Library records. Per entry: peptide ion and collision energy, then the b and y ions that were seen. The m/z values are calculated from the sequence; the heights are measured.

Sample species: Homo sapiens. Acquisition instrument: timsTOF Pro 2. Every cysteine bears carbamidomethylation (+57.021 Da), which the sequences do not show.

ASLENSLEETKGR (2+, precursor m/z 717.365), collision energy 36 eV
232.14=0.590 y2
461.28=0.836 y4
590.33=0.549 y5
602.28=0.902 b6
719.37=0.672 y6
832.45=1.000 y7
844.40=0.803 b8
919.48=0.812 y8
1033.53=0.533 y9
1162.57=0.451 y10
1275.65=0.246 y11

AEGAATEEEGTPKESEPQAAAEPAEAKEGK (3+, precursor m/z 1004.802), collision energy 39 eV
586.30=0.943 y12++
806.89=0.901 y16++
829.44=0.668 y8
921.41=1.000 b18++
983.99=0.611 y19++
1029.52=0.404 y10
1616.69=0.446 b16

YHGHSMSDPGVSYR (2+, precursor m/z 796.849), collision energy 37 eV
301.13=0.802 b2
425.21=0.552 y3
495.21=0.732 b4
678.36=0.936 y6
713.28=0.378 b6
800.31=1.000 b7
915.34=0.802 b8
1098.49=0.360 y10
1168.48=0.750 b11
1235.55=0.378 y11
1292.57=0.372 y12

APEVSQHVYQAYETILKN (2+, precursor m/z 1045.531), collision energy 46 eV
374.24=0.620 y3
397.21=1.000 b4
588.37=0.683 y5
612.30=0.726 b6
848.43=0.613 b8
880.48=0.789 y7
951.51=0.268 y8

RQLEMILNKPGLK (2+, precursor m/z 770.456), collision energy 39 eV
260.20=0.645 y2
317.22=0.792 y3
414.27=0.705 y4
542.37=0.349 y5
656.41=0.973 y6
658.33=0.859 b5
769.49=0.826 y7
771.42=0.483 b6
998.55=0.577 b8
1013.62=1.000 y9
1126.64=0.335 b9
1280.71=0.470 b11
1383.80=0.517 y12

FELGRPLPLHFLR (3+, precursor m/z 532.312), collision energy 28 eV
286.67=0.371 y4++
435.27=0.646 y3
455.76=1.000 b8++
512.30=0.946 b9++
572.33=0.820 y4
580.83=0.892 b10++
603.37=0.809 y10++
659.91=0.730 y11++
685.41=0.479 y5
724.43=0.736 y12++
782.47=0.437 y6
813.46=0.611 b7
992.60=0.659 y8
1023.60=0.479 b9

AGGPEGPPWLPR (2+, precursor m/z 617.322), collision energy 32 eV
272.17=0.946 y2
385.26=1.000 y3
469.20=0.868 b6
571.34=0.768 y4
765.44=0.706 y6
822.46=0.791 y7
962.47=0.465 b10

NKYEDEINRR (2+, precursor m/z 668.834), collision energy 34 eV
406.21=1.000 b3
558.35=0.592 y4
650.28=0.684 b5
687.39=0.888 y5
802.42=0.827 y6
931.46=0.990 y7
1094.52=0.623 y8
1162.55=0.949 b9

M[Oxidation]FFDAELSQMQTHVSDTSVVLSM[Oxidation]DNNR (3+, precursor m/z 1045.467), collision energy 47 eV
295.11=0.430 b2
442.18=0.303 b3
557.21=0.697 b4
665.27=0.491 y5
752.30=0.691 y6
757.29=0.491 b6
791.84=0.830 b13++
865.38=0.861 y7
964.45=0.563 y8
992.92=0.661 b17++
1085.46=0.364 b9
1133.02=1.000 y20++
1150.55=0.249 y10
1189.56=0.370 y21++
1254.08=0.812 y22++
1347.11=0.685 y24++
1420.64=0.733 y25++
1453.66=0.388 y13

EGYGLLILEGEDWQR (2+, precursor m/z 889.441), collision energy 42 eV
407.16=0.292 b4
489.26=0.206 y3
520.24=0.144 b5
604.28=0.442 y4
633.32=0.394 b6
733.33=0.217 y5
746.41=0.250 b7
790.35=0.606 y6
859.49=0.188 b8
919.39=0.157 y7
988.53=0.241 b9
1032.47=1.000 y8
1145.56=0.308 y9
1174.60=0.232 b11
1258.64=0.184 y10
1289.63=0.288 b12
1371.73=0.077 y11
1428.75=0.142 y12

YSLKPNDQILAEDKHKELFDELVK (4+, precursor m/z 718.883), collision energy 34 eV
492.28=0.684 b4
530.28=0.295 b9++
693.39=0.500 y11++
750.40=0.526 y6
818.40=0.505 b7
907.49=1.000 y15++
946.46=0.337 b8
964.03=0.610 y16++
1005.52=0.748 b17++
1059.55=0.516 b9